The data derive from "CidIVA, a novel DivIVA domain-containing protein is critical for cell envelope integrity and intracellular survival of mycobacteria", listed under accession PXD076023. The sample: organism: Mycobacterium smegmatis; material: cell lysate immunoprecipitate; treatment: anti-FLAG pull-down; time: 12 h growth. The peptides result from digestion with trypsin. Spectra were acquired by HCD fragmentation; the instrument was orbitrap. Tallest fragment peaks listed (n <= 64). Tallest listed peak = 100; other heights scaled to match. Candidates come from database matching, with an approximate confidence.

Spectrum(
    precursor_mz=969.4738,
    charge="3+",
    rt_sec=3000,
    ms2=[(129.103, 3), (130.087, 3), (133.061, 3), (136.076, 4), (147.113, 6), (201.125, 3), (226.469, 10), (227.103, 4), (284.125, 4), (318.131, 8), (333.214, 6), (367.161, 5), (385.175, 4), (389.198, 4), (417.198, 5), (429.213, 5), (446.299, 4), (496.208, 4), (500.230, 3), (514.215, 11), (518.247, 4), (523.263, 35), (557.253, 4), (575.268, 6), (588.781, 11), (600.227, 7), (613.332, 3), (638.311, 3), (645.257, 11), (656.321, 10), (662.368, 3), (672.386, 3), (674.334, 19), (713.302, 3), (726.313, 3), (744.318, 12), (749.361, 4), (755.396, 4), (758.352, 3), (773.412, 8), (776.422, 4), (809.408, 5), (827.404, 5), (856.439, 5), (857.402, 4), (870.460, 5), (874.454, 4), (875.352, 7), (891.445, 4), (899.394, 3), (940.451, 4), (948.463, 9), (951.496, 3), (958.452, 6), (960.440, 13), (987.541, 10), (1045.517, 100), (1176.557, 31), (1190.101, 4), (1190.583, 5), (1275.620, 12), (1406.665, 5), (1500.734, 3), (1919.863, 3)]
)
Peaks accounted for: y1 +K = 147.113; y3 +SV = 333.214; y4 +I = 446.299; y6 +TD = 662.368; y7 +N = 776.422; y8 +D = 891.445; y9 +G = 948.463; y10 +P = 1045.517; y10++ = 523.263; y11 +M = 1176.557; y11++ = 588.781; y12 +V = 1275.620; y12++ = 638.311; y13 +M = 1406.665; y18 = 1919.863; y18++ = 960.440; b3 +TTD = 318.131; b4 +V = 417.198; b5 +T = 518.247; b6 +G = 575.268; b7 +V = 674.334; b8 +V = 773.412; b9 +T = 874.454; b10 +L = 987.541; b15 = 1500.734; y1-H2O = 129.103; y1-NH3 = 130.087; b5-H2O = 500.230; b6-H2O = 557.253; b7-H2O = 656.321; b8-H2O = 755.396; b9-H2O = 856.439; internal VT = 201.125; internal PE = 227.103; internal PEG = 284.125; internal PEGT = 385.175; internal PEGTE = 514.215; internal PGDNTD = 600.227; internal PEGTEM = 645.257
Candidates:
- TTDVTGVVTLPEGTEMVMPGDNTDISVK: 99%
Calculated mass: 2905.3937 Da
Matched intensity: 77%
Measured neutral mass: 2905.400 Da
Residues the ladder does not order: T1-D3, P11-E15, T23-D24, S26-V27